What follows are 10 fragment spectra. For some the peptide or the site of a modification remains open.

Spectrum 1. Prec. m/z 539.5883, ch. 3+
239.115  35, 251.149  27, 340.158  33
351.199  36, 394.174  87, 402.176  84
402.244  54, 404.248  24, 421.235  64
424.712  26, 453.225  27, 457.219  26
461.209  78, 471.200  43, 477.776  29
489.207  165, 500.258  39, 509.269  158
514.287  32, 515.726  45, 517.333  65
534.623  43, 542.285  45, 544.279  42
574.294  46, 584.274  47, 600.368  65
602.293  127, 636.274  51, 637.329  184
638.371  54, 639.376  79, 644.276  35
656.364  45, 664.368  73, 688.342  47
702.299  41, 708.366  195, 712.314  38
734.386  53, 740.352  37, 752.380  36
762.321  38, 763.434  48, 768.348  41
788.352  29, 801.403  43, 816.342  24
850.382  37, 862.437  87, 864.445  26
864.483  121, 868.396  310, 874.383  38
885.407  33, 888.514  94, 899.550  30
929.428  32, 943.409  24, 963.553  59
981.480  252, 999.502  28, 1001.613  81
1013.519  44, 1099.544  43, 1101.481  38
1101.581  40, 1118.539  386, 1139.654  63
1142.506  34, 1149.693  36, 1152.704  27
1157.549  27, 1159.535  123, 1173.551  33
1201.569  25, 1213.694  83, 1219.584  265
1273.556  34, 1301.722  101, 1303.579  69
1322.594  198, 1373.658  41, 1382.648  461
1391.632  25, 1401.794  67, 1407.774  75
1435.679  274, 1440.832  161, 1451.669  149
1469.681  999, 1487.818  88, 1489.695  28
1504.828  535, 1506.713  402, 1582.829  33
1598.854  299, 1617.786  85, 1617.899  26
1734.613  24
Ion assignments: y3 +FGK 351.20 | y5 +SA 509.27 | y7 +GA 637.33 | y8 +A 708.37 | y9 +C(+57.02) 868.40 | y10 +I 981.48 | y11 +H 1118.54 | y12 +T 1219.58 | y13 +Y 1382.65 | y14 +S 1469.68 | b5 636.27 | y9-H2O 850.38 | y12-H2O 1201.57 | y14-H2O 1451.67 | int YTH 402.18 | int SYTH 489.21
Hits: {"FSYTHIC(+57.02)AGASAFGK": "almost certain"}
Observed mass: 1615.743 Da
Stretches of unproven order: G9-A10, S11-A12, F13-K15

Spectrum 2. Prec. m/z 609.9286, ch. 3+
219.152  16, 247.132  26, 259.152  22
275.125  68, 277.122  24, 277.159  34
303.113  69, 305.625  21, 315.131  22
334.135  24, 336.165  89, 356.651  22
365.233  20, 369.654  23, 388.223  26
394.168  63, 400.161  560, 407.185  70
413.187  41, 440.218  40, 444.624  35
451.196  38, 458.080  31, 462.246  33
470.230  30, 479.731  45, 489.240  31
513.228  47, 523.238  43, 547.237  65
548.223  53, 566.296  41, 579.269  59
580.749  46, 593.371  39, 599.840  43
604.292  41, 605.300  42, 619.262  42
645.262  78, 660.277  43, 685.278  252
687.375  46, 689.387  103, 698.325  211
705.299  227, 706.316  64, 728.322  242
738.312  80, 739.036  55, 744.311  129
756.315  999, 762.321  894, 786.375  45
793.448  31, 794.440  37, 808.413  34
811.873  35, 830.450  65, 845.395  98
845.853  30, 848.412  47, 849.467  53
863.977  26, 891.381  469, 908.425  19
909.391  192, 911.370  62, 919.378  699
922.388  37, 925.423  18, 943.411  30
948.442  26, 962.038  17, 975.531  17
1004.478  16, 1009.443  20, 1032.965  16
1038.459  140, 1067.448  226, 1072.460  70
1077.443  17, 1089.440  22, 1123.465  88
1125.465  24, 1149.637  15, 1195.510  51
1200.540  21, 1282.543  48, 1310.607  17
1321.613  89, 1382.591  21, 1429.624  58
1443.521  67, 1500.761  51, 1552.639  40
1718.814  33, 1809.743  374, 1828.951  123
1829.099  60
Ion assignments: y2 +HM(+15.99) 303.11 | y3 +P 400.16 | y4 +F 547.24 | y6 +TG 705.30 | y7 +G 762.32 | y8 +F 909.39 | y9 +Y 1072.46 | y15 2+ 845.85 | b2 +HH 275.13 | b4 +HT 513.23 | b6 +DG 685.28 | b7 +A 756.32 | b8 +Y 919.38 | b10 +FG 1123.47 | y3-CH4SO 336.17 | y7-CH4SO 698.33 | y7-H2O 744.31 | y8-CH4SO 845.40 | y8-H2O 891.38 | b3-H2O 394.17 | b5-H2O 2+ 305.63 | b6-H2O 2+ 334.14 | b7-H2O 738.31 | b7-H2O 2+ 369.65 | a2 247.13 | a7 728.32
Hits: {"HHHTDGAYFGTGFPHM(+15.99)": "almost certain"}
Observed mass: 1826.764 Da
Stretches of unproven order: H3-T4, D5-G6, T11-G12, H15-M16

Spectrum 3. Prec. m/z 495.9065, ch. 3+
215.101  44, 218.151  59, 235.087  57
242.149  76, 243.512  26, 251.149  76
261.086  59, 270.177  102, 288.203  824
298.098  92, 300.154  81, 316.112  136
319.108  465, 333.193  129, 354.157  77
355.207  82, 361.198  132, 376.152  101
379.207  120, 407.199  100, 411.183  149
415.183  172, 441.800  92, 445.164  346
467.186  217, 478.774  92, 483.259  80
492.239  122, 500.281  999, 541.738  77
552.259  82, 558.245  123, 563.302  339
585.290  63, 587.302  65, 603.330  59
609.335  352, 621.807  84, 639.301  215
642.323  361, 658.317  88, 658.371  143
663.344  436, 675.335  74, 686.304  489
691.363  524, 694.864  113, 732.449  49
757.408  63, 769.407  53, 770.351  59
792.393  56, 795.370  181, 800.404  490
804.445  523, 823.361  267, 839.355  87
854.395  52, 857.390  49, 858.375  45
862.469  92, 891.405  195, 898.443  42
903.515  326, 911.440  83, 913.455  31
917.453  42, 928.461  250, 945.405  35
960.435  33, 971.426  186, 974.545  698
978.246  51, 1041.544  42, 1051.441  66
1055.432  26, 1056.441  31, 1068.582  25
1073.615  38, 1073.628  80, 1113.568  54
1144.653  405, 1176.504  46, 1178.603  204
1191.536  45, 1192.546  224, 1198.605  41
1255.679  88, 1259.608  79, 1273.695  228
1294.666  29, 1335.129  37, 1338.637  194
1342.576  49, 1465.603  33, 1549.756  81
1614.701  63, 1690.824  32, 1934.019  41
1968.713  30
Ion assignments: y2 +IR 288.20 | y4 +PD 500.28 | y5 +Y 663.34 | y6 +H 800.40 | y7 +Q 928.46 | y8 +I 1041.54 | y9 +H 1178.60 | y10 +C(+57.02) 1338.64 | b3 +FC(+57.02)H 445.16 | b4 +I 558.25 | b5 +Q 686.30 | b6 +H 823.36 | y4-NH3 483.26 | y7-NH3 911.44 | a6 795.37 | int YPD 376.15 | int HIQ 379.21 | int C(+57.02)HI 411.18
Hits: {"FC(+57.02)HIQHYPDIR": "almost certain"}
Observed mass: 1484.698 Da
Stretches of unproven order: P8-D9, I10-R11

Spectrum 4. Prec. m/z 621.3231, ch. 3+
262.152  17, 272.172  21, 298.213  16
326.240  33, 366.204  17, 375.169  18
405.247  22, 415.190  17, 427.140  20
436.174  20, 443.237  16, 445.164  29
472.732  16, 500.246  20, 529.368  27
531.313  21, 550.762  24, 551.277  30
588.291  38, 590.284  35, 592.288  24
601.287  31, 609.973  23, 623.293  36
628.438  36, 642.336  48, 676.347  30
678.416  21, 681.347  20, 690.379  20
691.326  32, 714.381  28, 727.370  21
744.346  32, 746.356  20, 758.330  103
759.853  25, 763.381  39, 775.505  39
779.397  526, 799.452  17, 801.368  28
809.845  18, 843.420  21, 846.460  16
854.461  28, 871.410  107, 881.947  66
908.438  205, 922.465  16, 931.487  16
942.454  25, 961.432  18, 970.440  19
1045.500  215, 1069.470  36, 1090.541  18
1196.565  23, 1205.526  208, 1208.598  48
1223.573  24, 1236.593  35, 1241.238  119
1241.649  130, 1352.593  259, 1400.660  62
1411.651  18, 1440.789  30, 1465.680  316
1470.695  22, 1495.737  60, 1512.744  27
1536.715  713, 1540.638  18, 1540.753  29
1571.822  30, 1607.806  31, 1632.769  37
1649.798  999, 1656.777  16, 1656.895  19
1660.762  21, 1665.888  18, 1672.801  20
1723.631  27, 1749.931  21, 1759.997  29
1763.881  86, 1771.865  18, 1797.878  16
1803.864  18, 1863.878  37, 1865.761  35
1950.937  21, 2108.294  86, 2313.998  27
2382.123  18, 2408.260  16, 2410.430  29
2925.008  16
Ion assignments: y6 779.40 | y7 +E 908.44 | y8 +H 1045.50 | y9 +C(+57.02) 1205.53 | y10 +F 1352.59 | y11 +L 1465.68 | y12 +A 1536.72 | y13 +L 1649.80 | y14 2+ +L 881.95 | b3 +VLL 326.24 | y12-H2O 2+ 759.85 | y13-NH3 1632.77 | b7-H2O 799.45 | int LLA 298.21 | int C(+57.02)HE 427.14 | int FC(+57.02)H 445.16
Hits: {"VLLALFC(+57.02)HEPC(+57.02)RPLH": "almost certain"}
Observed mass: 1860.947 Da
Stretches of unproven order: P10-H15

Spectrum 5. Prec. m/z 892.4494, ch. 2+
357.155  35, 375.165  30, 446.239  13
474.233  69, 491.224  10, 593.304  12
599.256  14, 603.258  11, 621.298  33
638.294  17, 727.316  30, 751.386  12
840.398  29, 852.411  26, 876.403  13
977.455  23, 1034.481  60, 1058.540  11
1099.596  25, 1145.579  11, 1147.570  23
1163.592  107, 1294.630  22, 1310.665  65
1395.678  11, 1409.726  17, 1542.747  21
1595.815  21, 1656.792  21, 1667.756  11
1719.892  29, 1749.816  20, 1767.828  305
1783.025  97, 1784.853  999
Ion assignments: y7 852.41 | y10 +PTL 1163.59 | y11 +F 1310.67 | y12 +V 1409.73 | y13 +W 1595.82 | b3 +STW 375.17 | b4 +V 474.23 | b5 +F 621.30 | y10-CH4SO 1099.60 | y10-H2O 1145.58 | b3-H2O 357.16 | a4 446.24 | a5 593.30
Hits: {"STWVFPTLGIM(+15.99)HHNK": "highly likely"}
Observed mass: 1782.884 Da
Stretches of unproven order: S1-T2, P6-L8, G9-K15

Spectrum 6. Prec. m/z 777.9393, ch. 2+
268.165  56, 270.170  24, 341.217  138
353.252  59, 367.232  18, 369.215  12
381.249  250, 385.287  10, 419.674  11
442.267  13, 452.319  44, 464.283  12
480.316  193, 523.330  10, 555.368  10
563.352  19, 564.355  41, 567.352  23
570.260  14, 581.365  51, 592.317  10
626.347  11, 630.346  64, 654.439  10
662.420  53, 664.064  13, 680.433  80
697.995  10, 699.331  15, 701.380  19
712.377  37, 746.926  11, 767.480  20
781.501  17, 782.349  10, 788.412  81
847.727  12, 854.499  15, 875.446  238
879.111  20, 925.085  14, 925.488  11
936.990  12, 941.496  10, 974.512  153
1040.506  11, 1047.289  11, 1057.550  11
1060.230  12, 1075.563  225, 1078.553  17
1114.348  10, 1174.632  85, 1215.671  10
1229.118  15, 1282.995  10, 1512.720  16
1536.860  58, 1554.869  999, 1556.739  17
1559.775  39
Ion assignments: no ion series assigned
Hits: no reliable match
Observed mass: 1553.864 Da

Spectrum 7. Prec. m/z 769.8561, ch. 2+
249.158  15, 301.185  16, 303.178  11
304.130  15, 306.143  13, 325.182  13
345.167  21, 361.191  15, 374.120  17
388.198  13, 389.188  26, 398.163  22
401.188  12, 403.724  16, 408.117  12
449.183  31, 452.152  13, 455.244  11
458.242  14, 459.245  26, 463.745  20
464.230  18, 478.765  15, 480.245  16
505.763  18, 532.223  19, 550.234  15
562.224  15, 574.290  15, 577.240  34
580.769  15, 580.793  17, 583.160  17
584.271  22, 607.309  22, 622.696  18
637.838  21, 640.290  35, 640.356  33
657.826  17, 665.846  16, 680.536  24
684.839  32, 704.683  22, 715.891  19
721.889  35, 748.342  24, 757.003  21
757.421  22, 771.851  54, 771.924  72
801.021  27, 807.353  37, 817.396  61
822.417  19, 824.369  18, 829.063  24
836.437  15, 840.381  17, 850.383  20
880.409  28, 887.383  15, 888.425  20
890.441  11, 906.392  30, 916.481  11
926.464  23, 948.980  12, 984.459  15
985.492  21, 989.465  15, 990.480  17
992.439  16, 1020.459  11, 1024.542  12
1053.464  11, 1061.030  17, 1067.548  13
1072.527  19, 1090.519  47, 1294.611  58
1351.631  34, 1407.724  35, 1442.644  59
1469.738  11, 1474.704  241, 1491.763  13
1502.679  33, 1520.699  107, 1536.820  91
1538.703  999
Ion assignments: y2 +QR 303.18 | y6 817.40 | y7 +A 888.43 | y8 +T 989.47 | y9 +T 1090.52 | y11 +GF 1294.61 | b4 449.18 | b5 +T 550.23 | y9-H2O 1072.53 | b5-H2O 532.22 | p 1538.70
Hits: {"PM(+15.99)GFTTATEFHQR": "highly likely"}
Observed mass: 1537.698 Da
Stretches of unproven order: P1-M2, G3-F4, T8-H11, Q12-R13

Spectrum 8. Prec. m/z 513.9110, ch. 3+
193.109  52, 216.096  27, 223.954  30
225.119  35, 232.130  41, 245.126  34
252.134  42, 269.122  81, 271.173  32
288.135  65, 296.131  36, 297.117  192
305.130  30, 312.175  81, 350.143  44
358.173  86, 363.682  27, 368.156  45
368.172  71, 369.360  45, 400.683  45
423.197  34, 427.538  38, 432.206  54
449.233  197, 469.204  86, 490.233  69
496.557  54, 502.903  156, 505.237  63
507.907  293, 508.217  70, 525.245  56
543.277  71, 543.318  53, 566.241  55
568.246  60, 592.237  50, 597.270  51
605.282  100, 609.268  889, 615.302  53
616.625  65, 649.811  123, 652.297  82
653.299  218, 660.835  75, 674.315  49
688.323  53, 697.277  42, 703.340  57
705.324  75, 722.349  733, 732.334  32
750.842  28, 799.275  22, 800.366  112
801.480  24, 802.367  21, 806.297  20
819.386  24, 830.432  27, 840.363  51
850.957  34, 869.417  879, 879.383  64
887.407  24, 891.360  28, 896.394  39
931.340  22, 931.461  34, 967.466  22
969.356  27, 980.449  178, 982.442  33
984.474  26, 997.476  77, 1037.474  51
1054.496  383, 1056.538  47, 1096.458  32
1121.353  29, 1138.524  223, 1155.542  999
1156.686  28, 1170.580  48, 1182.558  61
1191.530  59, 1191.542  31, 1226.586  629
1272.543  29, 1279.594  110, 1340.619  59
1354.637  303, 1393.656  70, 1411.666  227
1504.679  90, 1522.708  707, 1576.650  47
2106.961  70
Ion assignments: y2 +HR 312.18 | y3 +H 449.23 | y3 2+ 225.12 | y4 +C(+57.02) 609.27 | y5 +L 722.35 | y6 +F 869.42 | y7 +Q 997.48 | y8 +G 1054.50 | y9 +T 1155.54 | y10 +A 1226.59 | y12 +GA 1354.64 | y13 +G 1411.67 | b10 931.46 | y3-NH3 432.21 | y4-NH3 592.24 | y5-NH3 705.32 | y7-NH3 980.45 | y8-NH3 1037.47 | y9-NH3 1138.52 | y10-NH3 2+ 605.28 | y13-H2O 1393.66 | b4-H2O 296.13 | b4-NH3 297.12 | b5-NH3 368.16 | b6-NH3 469.20 | b7-H2O 525.25 | b8-H2O 653.30 | b9-H2O 800.37 | p-H2O 3+ 507.91 | int ATGQ 358.17
Hits: {"QGGAATGQFLC(+57.02)HHR": "almost certain"}
Observed mass: 1538.711 Da
Stretches of unproven order: G3-A4, H13-R14

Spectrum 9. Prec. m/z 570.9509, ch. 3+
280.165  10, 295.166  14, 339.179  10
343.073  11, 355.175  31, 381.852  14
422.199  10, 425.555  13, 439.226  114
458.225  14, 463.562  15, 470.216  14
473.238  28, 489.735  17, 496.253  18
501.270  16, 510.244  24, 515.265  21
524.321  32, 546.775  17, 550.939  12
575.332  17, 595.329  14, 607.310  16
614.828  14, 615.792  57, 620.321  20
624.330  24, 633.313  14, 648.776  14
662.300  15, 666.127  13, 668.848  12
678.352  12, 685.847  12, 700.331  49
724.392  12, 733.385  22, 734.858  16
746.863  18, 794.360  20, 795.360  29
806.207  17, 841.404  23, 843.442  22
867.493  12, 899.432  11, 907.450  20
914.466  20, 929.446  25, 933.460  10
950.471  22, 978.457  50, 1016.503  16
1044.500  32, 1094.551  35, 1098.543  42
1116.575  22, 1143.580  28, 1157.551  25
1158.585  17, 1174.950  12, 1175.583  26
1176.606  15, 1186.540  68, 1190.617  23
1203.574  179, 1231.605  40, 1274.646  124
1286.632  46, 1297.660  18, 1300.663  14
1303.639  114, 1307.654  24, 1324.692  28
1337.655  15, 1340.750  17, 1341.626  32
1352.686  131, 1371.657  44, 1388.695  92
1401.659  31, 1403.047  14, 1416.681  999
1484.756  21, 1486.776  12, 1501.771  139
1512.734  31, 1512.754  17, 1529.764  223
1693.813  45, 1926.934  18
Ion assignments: y2 +IY 295.17 | y6 733.39 | b4 510.24 | b7 +IAM(+15.99) 841.40 | b8 +H 978.46 | b8 2+ 489.74 | b10 +PQ 1203.57 | b12 +VN 1416.68 | b13 +I 1529.76 | b3-H2O 355.18 | b8-CH4SO 914.47 | b10-NH3 1186.54 | b12-CH4SO 1352.69 | b12-NH3 2+ 700.33 | b13-NH3 1512.73 | a8 950.47 | a12 1388.70 | a13 1501.77 | int PQVN 439.23
Hits: {"WSVHIAM(+15.99)HPQVNIY": "about even"}
Observed mass: 1709.831 Da

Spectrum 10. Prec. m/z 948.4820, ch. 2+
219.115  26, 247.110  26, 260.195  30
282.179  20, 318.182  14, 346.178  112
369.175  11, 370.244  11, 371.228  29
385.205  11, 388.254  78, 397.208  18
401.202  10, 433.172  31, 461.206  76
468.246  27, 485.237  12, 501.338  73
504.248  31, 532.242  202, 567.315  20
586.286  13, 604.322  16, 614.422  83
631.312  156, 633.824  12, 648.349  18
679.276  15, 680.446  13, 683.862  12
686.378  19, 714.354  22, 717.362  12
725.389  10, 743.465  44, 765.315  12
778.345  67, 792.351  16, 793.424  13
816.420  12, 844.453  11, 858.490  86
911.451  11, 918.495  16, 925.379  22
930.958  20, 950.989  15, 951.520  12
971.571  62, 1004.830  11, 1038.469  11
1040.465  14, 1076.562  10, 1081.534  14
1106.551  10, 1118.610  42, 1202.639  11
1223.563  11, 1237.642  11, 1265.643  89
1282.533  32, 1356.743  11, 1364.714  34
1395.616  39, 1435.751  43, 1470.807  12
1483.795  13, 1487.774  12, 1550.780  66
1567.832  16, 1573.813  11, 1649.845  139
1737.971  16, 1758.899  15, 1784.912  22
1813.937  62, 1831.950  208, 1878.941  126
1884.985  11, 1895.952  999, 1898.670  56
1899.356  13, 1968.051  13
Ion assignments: y2 +LK 260.20 | y3 +Q 388.25 | y4 +L 501.34 | y5 +L 614.42 | y6 +E 743.47 | y7 +D 858.49 | y8 +L 971.57 | y10 +MM(+31.99) 1265.64 | y11 +V 1364.71 | y12 +A 1435.75 | y13 +D 1550.78 | y14 +V 1649.85 | b2 +M(+15.99)V 247.11 | b3 +V 346.18 | b4 +D 461.21 | b5 +A 532.24 | b6 +V 631.31 | b8 +MM(+31.99) 925.38 | b9 +L 1038.47 | b11 +DE 1282.53 | b12 +L 1395.62 | y3-H2O 370.24 | y3-NH3 371.23 | y14-H2O 2+ 816.42 | b3-CH4SO 282.18 | b4-CH4SO 397.21 | b5-CH4SO 468.25 | b6-CH4SO 567.32 | a2 219.12 | a3 318.18 | a5 504.25 | p 1895.95 | int VVDA 385.21
Hits: {"M(+15.99)VVDAVMM(+31.99)LDELLQLK": "about even", "M(+15.99)VVDAVM(+31.99)MLDELLQLK": "less likely"}
The peaks do not settle the modification site.
Observed mass: 1894.949 Da

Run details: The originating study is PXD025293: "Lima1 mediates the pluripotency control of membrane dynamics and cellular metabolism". The analysed material came from Mus musculus. Digestion enzyme: trypsin. Instrument used: timsTOF Pro. Peaks come from MaxQuant's processed lists, in which most multiply charged fragments are given as 1+.